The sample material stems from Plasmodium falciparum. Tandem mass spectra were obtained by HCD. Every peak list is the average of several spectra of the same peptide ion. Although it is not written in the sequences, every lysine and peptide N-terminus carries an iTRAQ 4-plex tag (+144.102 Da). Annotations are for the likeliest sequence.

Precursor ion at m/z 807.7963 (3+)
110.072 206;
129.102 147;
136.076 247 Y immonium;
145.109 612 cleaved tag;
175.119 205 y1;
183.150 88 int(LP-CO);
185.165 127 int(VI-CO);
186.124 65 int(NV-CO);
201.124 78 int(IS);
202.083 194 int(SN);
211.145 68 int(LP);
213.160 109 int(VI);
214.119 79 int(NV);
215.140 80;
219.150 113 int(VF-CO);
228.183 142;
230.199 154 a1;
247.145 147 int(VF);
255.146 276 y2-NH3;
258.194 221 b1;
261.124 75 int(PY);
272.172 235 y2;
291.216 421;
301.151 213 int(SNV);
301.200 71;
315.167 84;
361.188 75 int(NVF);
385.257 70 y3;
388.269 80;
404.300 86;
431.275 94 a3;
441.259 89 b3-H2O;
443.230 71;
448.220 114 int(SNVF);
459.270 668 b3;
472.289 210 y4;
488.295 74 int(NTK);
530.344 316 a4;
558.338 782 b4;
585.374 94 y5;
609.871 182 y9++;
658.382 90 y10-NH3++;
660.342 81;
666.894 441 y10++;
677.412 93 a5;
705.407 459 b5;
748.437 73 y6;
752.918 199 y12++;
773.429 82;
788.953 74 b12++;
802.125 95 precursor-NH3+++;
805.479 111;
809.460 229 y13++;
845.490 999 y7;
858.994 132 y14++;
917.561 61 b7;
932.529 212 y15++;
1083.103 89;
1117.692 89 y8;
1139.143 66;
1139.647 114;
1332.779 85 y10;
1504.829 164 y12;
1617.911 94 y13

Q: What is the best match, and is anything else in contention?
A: LSNVFVIGDNTKPYISLPR 99%

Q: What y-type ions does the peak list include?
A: y1, y2, y3, y4, y5, y6, y7, y8, y9, y10, y12, y13, y14 and y15.

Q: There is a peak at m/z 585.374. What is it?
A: m/z 585.374 is labelled y5, which refers to the last 5 residues (ISLPR), charge 1+.